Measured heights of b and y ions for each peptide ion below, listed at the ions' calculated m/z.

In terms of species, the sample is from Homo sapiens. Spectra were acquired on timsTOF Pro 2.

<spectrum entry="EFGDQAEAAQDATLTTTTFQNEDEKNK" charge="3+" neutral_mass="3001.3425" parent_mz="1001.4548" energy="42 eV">
<mz>389.251 577.225 1151.533 576.270 1178.051 1252.580 677.318 1113.530 1078.011 648.262 1042.493 885.431 727.842 449.167 919.379 1004.464 633.320 848.342 1213.570 777.305 626.794</mz>
<intensity>100 83 74 72 70 63 61 61 56 55 54 52 49 48 47 41 40 40 39 39 19</intensity>
<ann>"y3" "b5" "y9" "y9^2+" "y21^2+" "y10" "y11^2+" "y20^2+" "y19^2+" "b6" "y18^2+" "y15^2+" "y12^2+" "b4" "b9" "y8" "y5" "b8" "y22^2+" "b7" "y10^2+"</ann>
</spectrum>

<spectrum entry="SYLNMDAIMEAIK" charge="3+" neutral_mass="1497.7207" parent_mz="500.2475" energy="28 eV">
<mz>296.162 251.103 775.438 591.317 460.277 1021.506 704.401</mz>
<intensity>100 63 57 55 29 25 9</intensity>
<ann>"y5^2+" "b2" "y7" "y5" "y4" "y9" "y6"</ann>
</spectrum>

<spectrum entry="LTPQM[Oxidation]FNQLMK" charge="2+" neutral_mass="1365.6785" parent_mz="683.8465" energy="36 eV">
<mz>278.153 391.237 633.339 780.407 927.443 1089.540 734.354 1055.501 848.397 1152.554 976.456</mz>
<intensity>100 70 52 51 51 48 45 37 29 28 4</intensity>
<ann>"y2" "y3" "y5" "y6" "y7" "b9" "b6" "y8" "b7" "y9" "b8"</ann>
</spectrum>

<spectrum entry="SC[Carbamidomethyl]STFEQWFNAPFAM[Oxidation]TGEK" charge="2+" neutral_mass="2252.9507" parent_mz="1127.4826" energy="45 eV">
<mz>1228.567 1081.498 581.260 434.225 1287.510 896.418 1026.399 967.455 1414.646</mz>
<intensity>100 98 90 78 77 74 71 65 56</intensity>
<ann>"y11" "y10" "y5" "y4" "b10" "y8" "b8" "y9" "y12"</ann>
</spectrum>

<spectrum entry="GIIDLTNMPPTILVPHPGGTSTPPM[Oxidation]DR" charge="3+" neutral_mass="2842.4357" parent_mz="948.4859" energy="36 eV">
<mz>613.356 399.224 1335.169 993.509 1365.622 1059.030 858.439 512.308 727.398</mz>
<intensity>100 55 53 48 47 36 30 20 18</intensity>
<ann>"b6" "b4" "b26^2+" "y19^2+" "y13" "y20^2+" "b8" "b5" "b7"</ann>
</spectrum>

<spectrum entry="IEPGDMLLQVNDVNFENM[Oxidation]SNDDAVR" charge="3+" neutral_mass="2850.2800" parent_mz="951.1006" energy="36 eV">
<mz>776.353 460.251 997.502 575.278 1313.543 756.360 689.321 1210.614 869.444 1427.586 1325.641 714.296</mz>
<intensity>100 88 85 84 73 70 63 57 47 42 39 20</intensity>
<ann>"y7" "y4" "b9" "y5" "y11" "b7" "y6" "b11" "b8" "y12" "b12" "y12^2+"</ann>
</spectrum>

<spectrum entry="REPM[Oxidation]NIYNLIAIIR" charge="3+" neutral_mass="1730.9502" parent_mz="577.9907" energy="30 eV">
<mz>488.303 322.645 472.324 517.740 379.187 574.282 757.366 288.203 585.408 644.282 1034.472 1147.556 383.204 723.911 530.239 975.599 812.535 698.492 920.429</mz>
<intensity>100 97 92 86 85 84 80 74 71 68 65 65 62 60 52 46 33 32 6</intensity>
<ann>"y8^2+" "b5^2+" "y4" "b8^2+" "b6^2+" "b9^2+" "b6" "y2" "y5" "b5" "b8" "b9" "b3" "y12^2+" "b4" "y8" "y7" "y6" "b7"</ann>
</spectrum>

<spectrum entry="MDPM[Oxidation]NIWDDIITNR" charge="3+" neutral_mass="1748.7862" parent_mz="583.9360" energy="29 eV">
<mz>503.294 752.367 718.290 390.210 731.405 1032.511 846.432 904.369 1134.423 616.378 289.162 491.163 605.206</mz>
<intensity>100 79 66 62 55 52 50 46 41 37 35 25 24</intensity>
<ann>"y4" "y12^2+" "b6" "y3" "y6" "y8" "y7" "b7" "b9" "y5" "y2" "b4" "b5"</ann>
</spectrum>

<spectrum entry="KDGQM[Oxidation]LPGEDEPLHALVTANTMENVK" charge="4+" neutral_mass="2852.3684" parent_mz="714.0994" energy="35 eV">
<mz>393.694 874.420 689.329 608.761 1034.504 301.151 974.478 843.403 489.267 576.245 610.321 782.359 923.954 1083.031 835.398 620.307 817.878 1009.996 1007.483 721.355 429.209 906.435 1106.551 1216.515 1139.573</mz>
<intensity>100 91 65 60 59 57 54 49 46 44 39 38 38 35 35 32 32 31 29 28 26 26 24 22 13</intensity>
<ann>"b7^2+" "b16^2+" "b6" "b11^2+" "y19^2+" "b3" "b18^2+" "b8" "y4" "b5" "y11^2+" "b14^2+" "b17^2+" "y20^2+" "y7" "y5" "b15^2+" "b19^2+" "y9" "y6" "b4" "y8" "y10" "b11" "y21^2+"</ann>
</spectrum>

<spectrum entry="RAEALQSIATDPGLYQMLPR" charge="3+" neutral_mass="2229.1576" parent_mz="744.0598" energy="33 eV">
<mz>756.400 681.348 644.355 1074.576 869.484 807.418 516.296 920.502 669.368</mz>
<intensity>100 94 78 70 61 61 60 51 27</intensity>
<ann>"b7" "y12^2+" "y5" "y9" "b8" "y6" "y4" "y7" "b6"</ann>
</spectrum>

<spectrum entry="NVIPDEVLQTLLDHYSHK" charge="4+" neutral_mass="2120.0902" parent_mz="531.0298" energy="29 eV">
<mz>371.204 327.203 1012.521 621.317 557.288 668.325 786.353 671.326</mz>
<intensity>100 98 98 87 84 82 80 49</intensity>
<ann>"y3" "b3" "y8" "y10^2+" "y9^2+" "b6" "y6" "y5"</ann>
</spectrum>

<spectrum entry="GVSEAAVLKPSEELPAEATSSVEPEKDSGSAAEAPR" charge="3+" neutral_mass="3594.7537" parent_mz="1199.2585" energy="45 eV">
<mz>657.818 543.289 1371.141 614.326 855.493 727.398 614.314 1088.533</mz>
<intensity>100 69 66 65 63 63 37 31</intensity>
<ann>"y13^2+" "y5" "y27^2+" "y6" "b9" "b8" "b7" "y11"</ann>
</spectrum>

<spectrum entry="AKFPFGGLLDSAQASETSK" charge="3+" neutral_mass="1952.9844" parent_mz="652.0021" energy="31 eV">
<mz>464.235 551.267 705.372 622.304 804.399 818.456 702.370 335.193 750.363 821.400 908.432</mz>
<intensity>100 73 57 57 57 44 43 37 33 31 17</intensity>
<ann>"y4" "y5" "b7" "y6" "y16^2+" "b8" "b14^2+" "y3" "y7" "y8" "y9"</ann>
</spectrum>